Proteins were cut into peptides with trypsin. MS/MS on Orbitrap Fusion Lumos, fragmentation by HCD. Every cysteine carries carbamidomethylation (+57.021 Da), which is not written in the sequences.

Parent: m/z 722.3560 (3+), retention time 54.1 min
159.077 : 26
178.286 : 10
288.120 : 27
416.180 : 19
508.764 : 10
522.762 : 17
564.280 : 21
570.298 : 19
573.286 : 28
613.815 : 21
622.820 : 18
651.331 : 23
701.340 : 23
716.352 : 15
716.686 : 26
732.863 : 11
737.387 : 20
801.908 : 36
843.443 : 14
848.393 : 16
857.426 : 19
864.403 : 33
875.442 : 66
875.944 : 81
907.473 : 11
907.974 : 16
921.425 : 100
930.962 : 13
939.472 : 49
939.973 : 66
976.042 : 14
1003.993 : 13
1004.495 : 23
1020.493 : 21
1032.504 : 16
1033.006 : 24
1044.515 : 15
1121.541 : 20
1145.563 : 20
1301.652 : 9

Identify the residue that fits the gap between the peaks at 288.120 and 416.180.
The spacing of 128.060 matches glutamine (Q), whose residue mass is 128.059.

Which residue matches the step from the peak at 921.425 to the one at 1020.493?
Spacing 99.068 -> valine (V), residue mass 99.068.

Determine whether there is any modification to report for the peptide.
Yes. Modification list: oxidation on M16.

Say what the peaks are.
y4 570.298; y5 701.340; y6 864.403; y7 921.425; y8 1020.493; y9 1121.541; y12 2+ 737.387; y13 2+ 801.908; y14 2+ 875.442; y15 2+ 939.472; y16 2+ 1003.993; y17 2+ 1032.504; b2 159.077; b3 288.120; b4 416.180; b7 848.393; b9 1044.515; b9 2+ 522.762; b10 1145.563; b10 2+ 573.286; b11 2+ 622.820; b12 1301.652; b12 2+ 651.331; b13 2+ 732.863; y7-CH4SO 857.426; y14-CH4SO 2+ 843.443; y15-CH4SO 2+ 907.473; y15-NH3 2+ 930.962; b10-H2O 2+ 564.280; b11-H2O 2+ 613.815; p-H2O 3+ 716.352; p-NH3 3+ 716.686; y14 2+ 13C 875.944; y15-CH4SO 2+ 13C 907.974; y15 2+ 13C 939.973; y16 2+ 13C 1004.495; y17 2+ 13C 1033.006

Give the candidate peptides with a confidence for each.
TGEQFERPVTVGYMYM(ox)LK - firm

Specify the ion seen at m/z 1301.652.
The identity of the m/z 1301.652 peak is b12: the first 12 residues (TGEQFERPVTVG), charge 1+.

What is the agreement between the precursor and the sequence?
The calculated m/z is 722.3517, so the error is +5.9 ppm.

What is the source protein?
DNA-directed RNA polymerase subunit beta (rpoB, P0A8V4), residues 1217 to 1234.

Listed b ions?
b2, b3, b4, b7, b9, b10, b11, b12 and b13.